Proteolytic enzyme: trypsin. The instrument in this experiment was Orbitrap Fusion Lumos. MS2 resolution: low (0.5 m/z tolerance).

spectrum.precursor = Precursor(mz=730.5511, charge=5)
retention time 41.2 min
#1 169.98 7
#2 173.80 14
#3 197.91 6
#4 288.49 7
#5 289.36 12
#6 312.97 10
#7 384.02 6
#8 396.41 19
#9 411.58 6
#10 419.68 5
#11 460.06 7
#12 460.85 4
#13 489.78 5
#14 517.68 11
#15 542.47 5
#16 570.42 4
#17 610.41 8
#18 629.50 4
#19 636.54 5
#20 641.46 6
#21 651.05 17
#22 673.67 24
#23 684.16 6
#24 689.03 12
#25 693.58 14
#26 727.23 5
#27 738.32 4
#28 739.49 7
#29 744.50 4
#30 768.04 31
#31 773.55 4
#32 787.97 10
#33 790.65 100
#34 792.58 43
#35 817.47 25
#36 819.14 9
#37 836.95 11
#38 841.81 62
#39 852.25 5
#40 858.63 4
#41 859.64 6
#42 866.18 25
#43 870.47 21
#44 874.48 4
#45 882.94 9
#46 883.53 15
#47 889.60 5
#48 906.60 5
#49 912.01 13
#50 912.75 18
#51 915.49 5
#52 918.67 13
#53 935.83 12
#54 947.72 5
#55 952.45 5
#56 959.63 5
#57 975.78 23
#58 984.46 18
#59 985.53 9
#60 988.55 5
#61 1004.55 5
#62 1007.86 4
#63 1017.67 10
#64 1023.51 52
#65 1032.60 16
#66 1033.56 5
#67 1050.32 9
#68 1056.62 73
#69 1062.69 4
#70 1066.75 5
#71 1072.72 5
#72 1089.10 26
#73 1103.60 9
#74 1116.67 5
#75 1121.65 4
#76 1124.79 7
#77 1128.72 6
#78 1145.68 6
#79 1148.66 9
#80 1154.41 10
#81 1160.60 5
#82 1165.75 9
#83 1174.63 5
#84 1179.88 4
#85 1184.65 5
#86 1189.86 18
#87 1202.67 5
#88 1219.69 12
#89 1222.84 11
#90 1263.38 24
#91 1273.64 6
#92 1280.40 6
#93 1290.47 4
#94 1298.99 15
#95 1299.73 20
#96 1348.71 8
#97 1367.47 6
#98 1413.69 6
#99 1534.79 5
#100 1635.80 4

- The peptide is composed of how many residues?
  It has 33 residues.

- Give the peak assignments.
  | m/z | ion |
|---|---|
| 289.36 | y2 +NR |
| 693.58 | y6 |
| 790.65 | y7 +P |
| 918.67 | y8 +K |
| 1148.66 | y10 +DD |
| 1219.69 | y11 +A |
| 610.41 | y11^2 |
| 1348.71 | y12 +E |
| 1534.79 | y13 +W |
| 1635.80 | y14 +T |
| 882.94 | y15^2 +E |
| 975.78 | y17^2 +GK |
| 651.05 | y17^3 |
| 1154.41 | y20^2 +EDL |
| 1189.86 | y21^2 +A |
| 1263.38 | y22^2 +F |
| 1298.99 | y23^2 +A |
| 866.18 | y23^3 |
| 912.01 | y24^3 +H |
| 935.83 | y25^3 +A |
| 1089.10 | y29^3 |
| 1202.67 | y11-NH3 |
| 1299.73 | b24-H2O^2 |
| 817.47 | a8 |
| 768.04 | b21^3 or y13^2 |

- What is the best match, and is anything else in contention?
  TADPVVDFAHAFAEDLGKETWEADDKPGFVTNR
Conf.: secure
Also possible: none